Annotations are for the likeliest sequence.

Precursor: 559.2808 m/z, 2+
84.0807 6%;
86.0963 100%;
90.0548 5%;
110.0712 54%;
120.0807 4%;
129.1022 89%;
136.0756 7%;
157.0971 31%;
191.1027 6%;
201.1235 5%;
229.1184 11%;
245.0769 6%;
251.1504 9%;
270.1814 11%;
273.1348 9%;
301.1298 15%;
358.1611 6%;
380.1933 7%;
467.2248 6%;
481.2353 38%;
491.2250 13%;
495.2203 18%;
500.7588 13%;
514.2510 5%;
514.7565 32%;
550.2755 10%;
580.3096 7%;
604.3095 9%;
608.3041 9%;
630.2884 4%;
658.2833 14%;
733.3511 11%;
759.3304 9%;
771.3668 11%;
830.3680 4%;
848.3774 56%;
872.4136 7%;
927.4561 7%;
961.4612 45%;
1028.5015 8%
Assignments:
86.0963  imm L/I
90.0548  y1
110.0712  imm H
129.1022  a2
136.0756  imm Y
157.0971  b2
191.1027  y2
201.1235  ID-CO internal
229.1184  ID internal
245.0769  DE internal
251.1504  LH internal
270.1814  b3
273.1348  HY-CO internal
301.1298  HY internal
358.1611  IDE internal
380.1933  ELH internal
481.2353  y8^2+
491.2250  y4
495.2203  DELH internal
514.2510  b5
514.7565  b9^2+
550.2755  parent-H2O^2+
604.3095  y5
733.3511  y6
830.3680  y7-H2O
848.3774  y7
927.4561  b8
961.4612  y8
1028.5015  b9
Peptide candidates:
#1 GVIDELHYTA: high, 99%
Precursor error: +1.7 ppm
Cleavages seen: 7 of 9

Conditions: The sample is from Homo sapiens. Experimental condition: run type: fraction series; strain: SK-N-MC expressing HLA-A*02:01; material: cells; health: Ewing sarcoma; treatment: interferon gamma; dose: 100 IU/mL; time: 24 h; extract: HLA class I peptides (bb7.2 immunoprecipitation); fraction: 9. Measurement was carried out with no protease digestion. Instrument: Orbitrap Fusion, HCD.